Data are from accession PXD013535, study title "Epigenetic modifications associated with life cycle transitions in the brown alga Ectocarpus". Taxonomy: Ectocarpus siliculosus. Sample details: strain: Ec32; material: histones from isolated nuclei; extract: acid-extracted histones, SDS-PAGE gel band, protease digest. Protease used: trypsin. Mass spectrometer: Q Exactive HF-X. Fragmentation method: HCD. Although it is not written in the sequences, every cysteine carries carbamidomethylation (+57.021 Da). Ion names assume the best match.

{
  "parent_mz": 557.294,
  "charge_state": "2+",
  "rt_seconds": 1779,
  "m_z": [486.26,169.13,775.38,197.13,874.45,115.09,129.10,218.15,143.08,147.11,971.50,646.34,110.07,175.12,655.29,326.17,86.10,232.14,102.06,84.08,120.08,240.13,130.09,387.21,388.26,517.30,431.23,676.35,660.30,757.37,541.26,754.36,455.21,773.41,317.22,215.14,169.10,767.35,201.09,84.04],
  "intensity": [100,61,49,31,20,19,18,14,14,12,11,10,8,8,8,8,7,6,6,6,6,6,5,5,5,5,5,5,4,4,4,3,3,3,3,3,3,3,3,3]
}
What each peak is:
y1 +K 147.11
y2 +A 218.15
y3 +V 317.22
y4 +A 388.26
y5 +E 517.30
y6 +E 646.34
y7 +E 775.38
y8 +V 874.45
y9 +P 971.50
y9^2+ 486.26
b2 +AA 143.08
b3 +P 240.13
y1-H2O 129.10
y1-NH3 130.09
y7-H2O 757.37
a2 115.09
internal AP 169.10
internal PV-CO 169.13
internal PV 197.13
internal EA 201.09
internal PVE 326.17
internal PVEE 455.21
internal PVEEEA 655.29
imm(E-H2O) 84.04
imm(K-NH3) 84.08
imm(E) 102.06
Likeliest peptide: AAPVEEEAVAK, probability 99%
Modifications: none; Explained intensity: 86%; Bond coverage: 9 of 10; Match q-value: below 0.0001; Protein match: 40S ribosomal protein S8 (Esi_0108_0022, D7FHG3); Location: 129-139; Order not fixed by the main ion series: none